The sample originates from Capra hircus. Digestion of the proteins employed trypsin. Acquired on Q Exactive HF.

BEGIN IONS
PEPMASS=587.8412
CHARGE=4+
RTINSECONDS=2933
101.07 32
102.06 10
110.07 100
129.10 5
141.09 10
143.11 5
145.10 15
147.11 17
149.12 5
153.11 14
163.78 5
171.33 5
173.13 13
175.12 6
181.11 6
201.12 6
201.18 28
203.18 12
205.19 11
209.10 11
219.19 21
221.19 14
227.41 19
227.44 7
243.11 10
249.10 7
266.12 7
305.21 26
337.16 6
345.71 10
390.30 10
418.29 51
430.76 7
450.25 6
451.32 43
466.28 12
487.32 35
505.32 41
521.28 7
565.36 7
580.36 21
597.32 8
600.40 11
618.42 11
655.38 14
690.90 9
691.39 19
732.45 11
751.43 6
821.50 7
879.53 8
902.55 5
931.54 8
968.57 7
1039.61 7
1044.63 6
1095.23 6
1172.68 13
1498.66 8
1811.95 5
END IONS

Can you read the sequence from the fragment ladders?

The precursor, m/z 587.8412 with charge state 4+, has neutral mass 2347.336 Da.

Beginning at water plus a proton (19.018), read the y ions from the C-terminus:
y1 451.32: +432.30 = K(+304.21)
y2 580.36: +129.04 = E
y4 821.50: +241.14 = maybe L/I + Q; order not shown
y5 968.57: +147.07 = F
y6 1039.61: +71.04 = A
From the final y ion to the full peptide (MH+): 1308.73 = an unresolved gap

b series | from N-terminus | start H+ (1.007):
b1 418.29: +417.28 = L/I with the terminal +304.21
b2 505.32: +87.03 = S
b3 618.42: +113.10 = L/I
b4 732.45: +114.03 = N
b6 931.54: +199.09 = maybe A + Q; order not shown
b7 1044.63: +113.09 = L/I
b8 1172.68: +128.05 = Q

Given the precursor mass, the b ion at 1172.68 and the y ion at 1039.61 break bonds that are 137.06 apart: H

What the steps support is (+304.21)-LSLN[199.09]LQHAF[241.14]EK(+304.21); they leave the rest open. Leu and Ile weigh the same, so both are written L.

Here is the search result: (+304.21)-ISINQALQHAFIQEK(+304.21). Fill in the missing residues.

Gap 199.09 -> QA (199.096)
Gap 241.14 -> IQ (241.143)
The peptide's calculated mass is 2347.347 Da.

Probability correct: 99%
Peak annotations: imm. H = 110.07; b1 = 418.29; y1 = 451.32; b2 = 505.32; b2-H2O = 487.32; imm. Q = 101.07; tag ion = 305.21; y2 = 580.36; y3-NH3 = 691.39; b9 2+ = 655.38; b8 = 1172.68; b3 = 618.42; int. HA = 209.10; b4 = 732.45; b3-H2O = 600.40; int. NQ = 243.11; imm. E = 102.06; y3-H2O 2+ = 345.71; a1 = 390.30; b10 2+ = 690.90; b6 = 931.54; int. QH = 266.12; y6 = 1039.61; y4 = 821.50; y5 = 968.57; int. QHA = 337.16; b7 = 1044.63; int. HA-CO = 181.11